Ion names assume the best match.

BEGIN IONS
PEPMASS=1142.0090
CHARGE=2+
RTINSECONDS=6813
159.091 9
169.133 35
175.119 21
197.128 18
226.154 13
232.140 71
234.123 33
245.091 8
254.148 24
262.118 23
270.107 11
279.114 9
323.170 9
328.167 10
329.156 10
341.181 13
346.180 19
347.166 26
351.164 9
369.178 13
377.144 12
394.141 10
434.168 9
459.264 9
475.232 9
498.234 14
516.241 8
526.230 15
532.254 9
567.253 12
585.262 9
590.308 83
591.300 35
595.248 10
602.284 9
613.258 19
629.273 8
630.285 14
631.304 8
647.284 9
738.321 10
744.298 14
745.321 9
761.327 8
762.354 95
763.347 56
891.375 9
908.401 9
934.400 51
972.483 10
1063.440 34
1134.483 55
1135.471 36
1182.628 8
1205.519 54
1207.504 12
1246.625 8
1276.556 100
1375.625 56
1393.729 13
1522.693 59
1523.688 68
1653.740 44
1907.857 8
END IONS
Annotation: 175.119 = y1 +R | 232.140 = y2 +G | 346.180 = y3 +N | 459.264 = y4 +I | 590.308 = y5 +M | 762.354 = y7 +GD | 934.400 = y9 +GD | 1063.440 = y10 +E | 1134.483 = y11 +A | 1205.519 = y12 +A | 1276.556 = y13 +A | 1375.625 = y14 +V | 1522.693 = y15 +F | 1653.740 = y16 +M | 262.118 = b2 +NF | 377.144 = b3 +D | 434.168 = b4 +G | 630.285 = b6 +PV | 761.327 = b7 +M | 908.401 = b8 +F | 329.156 = y3-NH3 | 745.321 = y7-NH3 | 245.091 = b2-NH3 | 613.258 = b6-NH3 | 744.298 = b7-NH3 | 891.375 = b8-NH3 | 234.123 = a2 | 169.133 = int. PV-CO | 197.128 = int. PV | 254.148 = int. GPV | 270.107 = int. DGP | 279.114 = int. MF | 328.167 = int. PVM | 369.178 = int. DGPV | 1523.688 = y15 isotope
Shortlist: {"NFDGPVMFVAAAEGDGDMINGR": 0.99}
Formula: C97H147N27O33S2; Theoretical neutral mass: 2282.0096 Da; Precursor error: -2.7 ppm; Explained intensity: 73%; Bonds covered: 17 of 21; Observed mass: 2282.003 Da; Stretches of unproven order: N1-F2, P5-V6, G14-D15, G16-D17

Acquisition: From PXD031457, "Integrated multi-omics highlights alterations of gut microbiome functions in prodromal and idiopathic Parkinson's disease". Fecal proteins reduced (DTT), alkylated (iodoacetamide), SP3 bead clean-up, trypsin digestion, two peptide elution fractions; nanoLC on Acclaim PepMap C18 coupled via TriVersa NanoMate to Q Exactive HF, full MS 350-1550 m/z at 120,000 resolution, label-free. Sample details: organism: human gut metagenome; material: feces. Proteins were cut into peptides with trypsin. The measurements were made on Q Exactive HF.